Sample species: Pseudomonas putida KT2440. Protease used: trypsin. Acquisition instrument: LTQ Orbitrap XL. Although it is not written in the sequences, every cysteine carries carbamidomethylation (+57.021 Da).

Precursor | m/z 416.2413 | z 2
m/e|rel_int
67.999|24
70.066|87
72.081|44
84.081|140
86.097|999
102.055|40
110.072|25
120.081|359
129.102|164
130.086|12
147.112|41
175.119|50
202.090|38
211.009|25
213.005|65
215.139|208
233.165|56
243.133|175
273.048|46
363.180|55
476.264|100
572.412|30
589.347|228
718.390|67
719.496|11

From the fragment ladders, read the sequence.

The precursor sits at m/z 416.2413 with charge 2+, so the neutral mass is 830.468 Da.

Take water plus a proton (19.018) as the start and read the y series from the C-terminus:
y1 175.119: +156.101 = R
y3 363.180: +188.061 = a gap that could be G + M, or S + T
y4 476.264: +113.084 = L/I
y5 589.347: +113.083 = L/I
y6 718.390: +129.043 = E
Gap between the last y ion and the whole peptide (MH+): 113.09 = L/I

Together the steps give LELL<188.061>R, with each open stretch written as its mass. Read L as L or I.

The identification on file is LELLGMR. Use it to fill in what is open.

Gap 188.061 -> GM (188.062)
Total: 830.468 Da calculated, 830.468 Da from the precursor.

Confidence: 0.99
Assigned peaks: 86.097 [L/I immonium], 589.347 [y(5)], 215.139 [a(2)], 243.133 [b(2)], 476.264 [y(4)], 718.390 [y(6)], 363.180 [y(3)], 175.119 [y(1)], 102.055 [E immonium]